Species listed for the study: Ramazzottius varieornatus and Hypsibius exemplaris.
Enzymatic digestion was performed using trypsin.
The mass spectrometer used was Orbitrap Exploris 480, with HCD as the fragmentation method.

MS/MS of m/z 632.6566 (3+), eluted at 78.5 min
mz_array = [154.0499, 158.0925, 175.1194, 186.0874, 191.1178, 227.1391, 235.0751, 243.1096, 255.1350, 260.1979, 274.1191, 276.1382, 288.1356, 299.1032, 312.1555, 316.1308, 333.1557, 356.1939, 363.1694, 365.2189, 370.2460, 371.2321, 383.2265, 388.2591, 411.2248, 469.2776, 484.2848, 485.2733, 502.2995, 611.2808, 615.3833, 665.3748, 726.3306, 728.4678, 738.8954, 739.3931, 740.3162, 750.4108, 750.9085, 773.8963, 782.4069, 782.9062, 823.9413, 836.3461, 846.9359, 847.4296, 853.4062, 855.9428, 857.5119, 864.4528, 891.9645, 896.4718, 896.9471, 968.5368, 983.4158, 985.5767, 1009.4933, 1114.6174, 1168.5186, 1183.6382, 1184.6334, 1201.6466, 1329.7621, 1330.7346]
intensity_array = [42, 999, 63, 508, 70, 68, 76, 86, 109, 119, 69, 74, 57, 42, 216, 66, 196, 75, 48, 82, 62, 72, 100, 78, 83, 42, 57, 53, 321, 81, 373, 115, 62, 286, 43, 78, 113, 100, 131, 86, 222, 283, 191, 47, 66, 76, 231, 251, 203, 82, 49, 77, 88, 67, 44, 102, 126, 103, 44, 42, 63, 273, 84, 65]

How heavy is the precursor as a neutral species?
Mass (neutral) 1894.948 Da, computed as (m/z − 1.00728) × 3.

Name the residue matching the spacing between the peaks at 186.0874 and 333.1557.
Gap: 147.0683 | Match: phenylalanine (F) | Residue mass: 147.0684

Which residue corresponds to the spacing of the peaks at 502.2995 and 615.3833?
For a gap of 113.0838, the match is leucine or isoleucine (L/I), with residue mass 113.0841.

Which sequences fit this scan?
NAFSM[Oxidation]KSEQELLNQLK [0.99]

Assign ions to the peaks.
158.0925  a2
186.0874  b2
615.3833  y5
502.2995  y4
728.4678  y6
782.9062  y13²⁺+i
1201.6466  y10
855.9428  y14²⁺
782.4069  y13²⁺
857.5119  y7
333.1557  b3
823.9413  y14-CH4SO²⁺
750.9085  y13-CH4SO²⁺+i
260.1979  y2
665.3748  y11²⁺
1114.6174  y9
985.5767  y8
750.4108  y13-CH4SO²⁺
773.8963  y13-NH3²⁺
243.1096  internal NQ
388.2591  y3
739.3931  y12²⁺+i
235.0751  internal SM[Oxidation]
847.4296  y14-NH3²⁺
356.1939  internal LNQ
276.1382  internal M[Oxidation]K
371.2321  y3-NH3
968.5368  y8-NH3
846.9359  y14-H2O²⁺
316.1308  b3-NH3
1184.6334  y10-NH3
370.2460  y3-H2O
484.2848  y8-H2O²⁺
485.2733  y4-NH3
363.1694  internal SM[Oxidation]K
738.8954  y12²⁺
1183.6382  y10-H2O
469.2776  internal LLNQ

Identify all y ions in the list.
y2, y3, y4, y5, y6, y7, y8, y9, y10, y11, y12, y13 and y14.

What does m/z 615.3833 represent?
At m/z 615.3833 the ion is y5, which denotes the last 5 residues (LNQLK), charge 1+.

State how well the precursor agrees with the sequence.
Referenced to the computed m/z of 632.6559, the error is +1.1 ppm.